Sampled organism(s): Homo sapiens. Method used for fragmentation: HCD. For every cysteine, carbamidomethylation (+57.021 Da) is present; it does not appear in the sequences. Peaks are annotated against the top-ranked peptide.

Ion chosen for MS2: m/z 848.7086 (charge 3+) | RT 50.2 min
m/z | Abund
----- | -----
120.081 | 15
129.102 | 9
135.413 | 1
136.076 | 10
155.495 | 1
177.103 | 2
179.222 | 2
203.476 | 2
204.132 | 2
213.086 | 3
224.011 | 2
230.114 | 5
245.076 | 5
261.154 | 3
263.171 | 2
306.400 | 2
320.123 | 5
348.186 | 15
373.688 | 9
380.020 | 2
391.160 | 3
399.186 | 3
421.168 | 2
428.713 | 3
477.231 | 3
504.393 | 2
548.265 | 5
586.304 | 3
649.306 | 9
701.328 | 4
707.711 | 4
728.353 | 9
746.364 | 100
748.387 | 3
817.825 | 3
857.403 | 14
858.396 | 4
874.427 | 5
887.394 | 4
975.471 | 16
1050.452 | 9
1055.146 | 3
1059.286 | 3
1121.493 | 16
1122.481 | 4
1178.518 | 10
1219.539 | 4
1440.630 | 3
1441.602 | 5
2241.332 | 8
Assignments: 120.081: immonium F | 129.102: y1-H2O | 136.076: immonium Y | 204.132: y2 | 230.114: y5-H2O++ | 245.076: internal-DE | 261.154: y3 | 320.123: internal-FN[Deamidated]G | 348.186: y4 | 373.688: y8++ | 391.160: internal-AGFD | 399.186: internal-PTAE | 421.168: internal-GEYA | 428.713: y9-H2O++ | 477.231: y5 | 548.265: y6 | 586.304: b4 | 649.306: y7 | 701.328: b5 | 728.353: y8-H2O | 746.364: y8 | 857.403: y9-NH3 | 874.427: y9 | 887.394: b7 | 975.471: y10 | 1050.452: b8 | 1121.493: b9 | 1178.518: b10 | 1219.539: y12 | 1440.630: b12
Proposed peptide: KFYFN[Deamidated]GEYAGFDETQPTAESGGK
Confidence: 99%
Mods: deamidation on N5
Chemical formula: C115H158N26O40
Calculated monoisotopic mass: 2543.1129 Da
Bond coverage: 17 of 22
Organism: Homo sapiens
Precursor neutral mass: 2543.104 Da
Residues the ladder does not order: K1-F4, G6-E7, G22-K23